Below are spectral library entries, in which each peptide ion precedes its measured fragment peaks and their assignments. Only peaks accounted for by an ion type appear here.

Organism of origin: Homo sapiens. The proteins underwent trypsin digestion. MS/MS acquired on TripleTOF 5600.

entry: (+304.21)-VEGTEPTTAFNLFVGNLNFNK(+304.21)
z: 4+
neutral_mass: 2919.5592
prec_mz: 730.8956
m_z: [271.142,375.202,376.285,404.279,451.314,548.337,565.362,590.348,673.386,691.406,712.433,792.440,802.427,820.437,826.472,1110.608]
y: [0.18,0.14,0.12,0.39,0.42,0.16,0.43,0.11,0.20,0.16,0.18,0.18,0.10,1.00,0.35,0.12]
annotation: ["internal VGN","internal FNL","a_1","b_1","y_1","y_2-17","y_2","b_3","b_4-18","b_4","y_3","y_11^2+","b_5-18","b_5","y_4","y_7"]
Confidence in the match: high, 99%